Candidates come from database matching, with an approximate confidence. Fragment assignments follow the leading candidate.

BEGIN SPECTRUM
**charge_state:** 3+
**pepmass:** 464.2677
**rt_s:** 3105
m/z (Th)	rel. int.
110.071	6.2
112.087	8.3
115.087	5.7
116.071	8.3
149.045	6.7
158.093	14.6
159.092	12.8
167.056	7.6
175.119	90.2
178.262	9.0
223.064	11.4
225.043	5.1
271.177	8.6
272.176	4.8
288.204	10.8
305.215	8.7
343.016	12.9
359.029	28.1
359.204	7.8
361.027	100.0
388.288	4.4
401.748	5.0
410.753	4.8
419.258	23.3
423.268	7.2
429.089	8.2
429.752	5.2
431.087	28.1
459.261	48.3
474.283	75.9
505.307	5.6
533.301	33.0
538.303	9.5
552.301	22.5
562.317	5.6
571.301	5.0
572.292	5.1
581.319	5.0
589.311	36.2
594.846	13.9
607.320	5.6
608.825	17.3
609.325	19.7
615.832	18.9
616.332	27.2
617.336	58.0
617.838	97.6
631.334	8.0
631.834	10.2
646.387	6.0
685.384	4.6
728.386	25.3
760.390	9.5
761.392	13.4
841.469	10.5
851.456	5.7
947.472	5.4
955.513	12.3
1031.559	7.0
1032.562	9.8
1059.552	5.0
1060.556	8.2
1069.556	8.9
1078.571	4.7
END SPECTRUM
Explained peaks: 112.087 immonium R-NH3, 158.093 y1-NH3, 159.092 immonium W, 175.119 y1, 271.177 y2-NH3, 288.204 y2, 305.215 cleaved tag, 401.748 b4^2, 419.258 b1, 429.752 y6^2, 459.261 b5^2, 474.283 y3, 505.307 a2, 533.301 b2, 552.301 b6^2, 571.301 y4-H2O, 589.311 y4, 646.387 b3, 728.386 y5-NH3, 841.469 y6-NH3, 955.513 y7-NH3
Rank 1: [TMTpro]-NNLRDWLR (prob. 99%)
Modified residues: a TMTpro tag on the N-terminus | Calculated mass: 1389.7802 Da | Share of listed intensity explained: 42% | Bonds covered: 7 of 7 | Measured neutral mass: 1389.781 Da

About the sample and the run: The sample analysed here came from Mus musculus. Sample conditions: material: heart. Cleavage enzyme: trypsin. Instrument = Orbitrap Fusion Lumos; fragmentation = HCD.